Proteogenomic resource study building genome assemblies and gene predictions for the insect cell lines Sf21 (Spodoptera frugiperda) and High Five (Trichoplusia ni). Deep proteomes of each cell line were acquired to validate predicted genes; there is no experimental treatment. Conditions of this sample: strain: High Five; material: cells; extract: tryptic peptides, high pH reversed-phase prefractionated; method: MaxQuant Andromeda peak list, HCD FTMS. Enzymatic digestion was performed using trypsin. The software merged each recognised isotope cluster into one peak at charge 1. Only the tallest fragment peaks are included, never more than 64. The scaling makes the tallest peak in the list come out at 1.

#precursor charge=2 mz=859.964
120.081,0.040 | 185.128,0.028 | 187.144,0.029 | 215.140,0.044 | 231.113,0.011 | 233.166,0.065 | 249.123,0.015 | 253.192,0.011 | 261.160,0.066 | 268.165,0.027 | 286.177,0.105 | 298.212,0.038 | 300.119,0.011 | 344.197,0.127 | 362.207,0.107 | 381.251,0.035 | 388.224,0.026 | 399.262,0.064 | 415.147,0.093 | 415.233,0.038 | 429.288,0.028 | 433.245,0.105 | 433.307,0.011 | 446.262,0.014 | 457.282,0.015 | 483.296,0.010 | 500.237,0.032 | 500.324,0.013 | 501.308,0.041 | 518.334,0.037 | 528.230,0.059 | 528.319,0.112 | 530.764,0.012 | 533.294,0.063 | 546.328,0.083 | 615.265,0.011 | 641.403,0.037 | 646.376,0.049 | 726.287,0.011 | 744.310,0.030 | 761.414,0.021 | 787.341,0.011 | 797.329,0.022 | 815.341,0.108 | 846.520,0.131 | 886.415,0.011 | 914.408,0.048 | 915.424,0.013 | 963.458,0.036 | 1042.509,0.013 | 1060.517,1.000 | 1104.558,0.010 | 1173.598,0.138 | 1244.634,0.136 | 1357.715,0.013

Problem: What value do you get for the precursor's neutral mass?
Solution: 1717.913 Da = 2 × (m/z − 1.00728).

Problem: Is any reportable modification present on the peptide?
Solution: No, nothing to report.

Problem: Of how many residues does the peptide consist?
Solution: The peptide has 16 residues.

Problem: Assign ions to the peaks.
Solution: y4 = 446.262 | y5 = 533.294 | y6 = 646.376 | y7 = 761.414 | y9 = 963.458 | y10 = 1060.517 | y10++ = 530.764 | y11 = 1173.598 | y12 = 1244.634 | y13 = 1357.715 | b2 = 261.160 | b3 = 362.207 | b5 = 546.328 | y10-H2O = 1042.509 | b3-H2O = 344.197 | b4-H2O = 457.282 | b5-H2O = 528.319 | b6-H2O = 641.403 | a2 = 233.166 | a5 = 518.334 | int. LA = 185.128 | int. TL-CO = 187.144 | int. TL = 215.140 | int. FT-H2O = 231.113 | int. FT = 249.123 | int. TLA-H2O = 268.165 | int. TLA = 286.177 | int. LAI = 298.212 | int. PSD = 300.119 | int. TLAI = 399.262 | int. PSDD = 415.147 | int. FTLA = 433.245 | int. PSDDI = 528.230 | int. PSDDIS = 615.265 | imm. F = 120.081

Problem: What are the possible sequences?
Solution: LFTLAIPSDDISEAVK
Match confidence: 0.99

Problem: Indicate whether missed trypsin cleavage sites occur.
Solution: Zero.

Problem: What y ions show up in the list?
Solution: y4, y5, y6, y7, y9, y10, y11, y12 and y13.